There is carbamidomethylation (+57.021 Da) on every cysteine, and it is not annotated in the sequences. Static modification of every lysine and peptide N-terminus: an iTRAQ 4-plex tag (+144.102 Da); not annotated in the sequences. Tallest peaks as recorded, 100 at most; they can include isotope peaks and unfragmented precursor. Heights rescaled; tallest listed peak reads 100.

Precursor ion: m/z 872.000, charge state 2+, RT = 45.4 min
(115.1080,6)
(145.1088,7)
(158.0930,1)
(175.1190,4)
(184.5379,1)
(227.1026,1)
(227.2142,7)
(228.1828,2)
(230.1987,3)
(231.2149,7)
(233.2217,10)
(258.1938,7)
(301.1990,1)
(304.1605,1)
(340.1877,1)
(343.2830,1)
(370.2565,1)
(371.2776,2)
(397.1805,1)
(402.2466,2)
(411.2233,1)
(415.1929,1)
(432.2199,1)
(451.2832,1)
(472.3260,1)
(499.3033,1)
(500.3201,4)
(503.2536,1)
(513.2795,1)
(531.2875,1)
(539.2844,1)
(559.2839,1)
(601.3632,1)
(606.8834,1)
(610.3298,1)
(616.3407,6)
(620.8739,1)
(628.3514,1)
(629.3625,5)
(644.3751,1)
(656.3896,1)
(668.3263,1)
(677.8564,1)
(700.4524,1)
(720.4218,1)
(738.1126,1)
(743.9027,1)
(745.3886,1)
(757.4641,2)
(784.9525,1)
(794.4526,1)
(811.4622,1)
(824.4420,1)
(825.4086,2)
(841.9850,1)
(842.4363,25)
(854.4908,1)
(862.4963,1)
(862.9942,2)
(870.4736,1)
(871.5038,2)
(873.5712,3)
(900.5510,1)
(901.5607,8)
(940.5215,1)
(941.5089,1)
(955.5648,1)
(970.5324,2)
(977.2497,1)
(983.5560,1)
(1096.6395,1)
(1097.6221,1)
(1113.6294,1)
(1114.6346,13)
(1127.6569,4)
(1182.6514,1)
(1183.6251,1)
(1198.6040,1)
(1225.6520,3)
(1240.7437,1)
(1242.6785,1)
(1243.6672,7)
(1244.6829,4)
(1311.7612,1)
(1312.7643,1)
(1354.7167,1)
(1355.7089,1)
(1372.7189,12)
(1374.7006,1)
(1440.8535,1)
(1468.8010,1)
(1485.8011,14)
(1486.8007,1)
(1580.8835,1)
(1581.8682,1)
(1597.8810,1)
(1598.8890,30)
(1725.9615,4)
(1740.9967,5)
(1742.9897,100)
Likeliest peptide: LIEEKPELAQER
P(correct): 99%
Monoisotopic mass: 1741.9818 Da | Explained intensity: 72% | Backbone bonds with an ion: 11 of 11 | Measured neutral mass: 1741.985 Da
Annotation:
1742.9897,prec
842.4363,y7
1485.8011,y11
1114.6346,y8
1372.7189,y10
901.5607,b5
258.1938,b1
1243.6672,y9
145.1088,cleaved tag
616.3407,y5
115.1080,tag reporter
629.3625,b4
500.3201,b3
1127.6569,b7
175.1190,y1
230.1987,a1
371.2776,b2
402.2466,EK internal
825.4086,y7-NH3
862.9942,prec-H2O²⁺
503.2536,y4
531.2875,EEK internal
644.3751,IEEK internal
745.3886,y6
1354.7167,y10-H2O
1355.7089,y10-H2O M+1
227.1026,PE internal
513.2795,EEK-H2O internal
432.2199,y3
340.1877,PEL internal
343.2830,a2
677.8564,y10-H2O²⁺
499.3033,EKP internal
472.3260,a3
158.0930,y1-NH3
620.8739,b8²⁺
304.1605,y2
415.1929,y3-NH3
370.2565,KP internal
539.2844,PELAQ internal
601.3632,a4
720.4218,b10²⁺
1240.7437,b8
656.3896,b9²⁺
411.2233,PELA internal
1486.8007,y11 M+1
668.3263,PELAQE internal

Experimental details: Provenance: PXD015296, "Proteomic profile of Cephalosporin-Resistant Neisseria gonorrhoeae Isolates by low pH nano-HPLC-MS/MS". The biological source of the sample is Neisseria gonorrhoeae. Recorded for this sample: material: cells; medium: GC agar; time: 20 h growth; extract: whole-cell lysate, tryptic peptides; itraq channels: reference strain ATCC 49226 (114) and three cephalosporin-resistant clinical isolates (115, 116, 117). Protease used: trypsin. Acquired on Q Exactive.